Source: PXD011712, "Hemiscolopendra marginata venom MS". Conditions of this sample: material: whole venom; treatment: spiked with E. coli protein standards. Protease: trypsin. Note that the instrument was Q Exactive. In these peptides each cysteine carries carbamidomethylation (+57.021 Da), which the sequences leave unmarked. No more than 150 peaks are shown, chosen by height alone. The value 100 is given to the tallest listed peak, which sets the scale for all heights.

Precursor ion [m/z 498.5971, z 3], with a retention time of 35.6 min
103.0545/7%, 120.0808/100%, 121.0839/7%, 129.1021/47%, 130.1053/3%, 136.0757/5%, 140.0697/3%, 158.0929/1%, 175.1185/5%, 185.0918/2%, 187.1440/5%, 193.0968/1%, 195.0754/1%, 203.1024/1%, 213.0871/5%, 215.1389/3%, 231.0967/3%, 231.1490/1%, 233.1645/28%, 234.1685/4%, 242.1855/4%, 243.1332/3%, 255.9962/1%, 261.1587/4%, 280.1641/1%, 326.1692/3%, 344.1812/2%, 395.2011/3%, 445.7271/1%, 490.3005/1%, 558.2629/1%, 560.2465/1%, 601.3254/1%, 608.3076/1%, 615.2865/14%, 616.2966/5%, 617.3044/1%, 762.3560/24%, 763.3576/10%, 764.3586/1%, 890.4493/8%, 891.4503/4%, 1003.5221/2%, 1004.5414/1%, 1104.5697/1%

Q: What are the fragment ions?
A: 175.1185 y1; 395.2011 y3; 558.2629 y4; 615.2865 y5; 762.3560 y6; 890.4493 y7; 445.7271 y7^2; 1003.5221 y8; 1104.5697 y9; 261.1587 b2; 158.0929 y1-NH3; 608.3076 y10-H2O^2; 233.1645 a2; 187.1440 TL-CO internal; 203.1024 ET-CO internal; 213.0871 ET-H2O internal; 215.1389 TL internal; 231.0967 ET internal; 242.1855 LK internal; 243.1332 LE internal; 326.1692 LET-H2O internal; 344.1812 LET internal; 490.3005 TLKF internal; 120.0808 immonium F; 136.0757 immonium Y; 121.0839 immonium F M+1; 234.1685 a2 M+1; 763.3576 y6 M+1; 764.3586 y6 M+2; 891.4503 y7 M+1

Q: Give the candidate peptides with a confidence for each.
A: FLETLKFGYGYR - secure

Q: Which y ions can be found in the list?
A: y1, y3, y4, y5, y6, y7, y8 and y9.

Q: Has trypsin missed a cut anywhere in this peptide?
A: 1 altogether: after K6.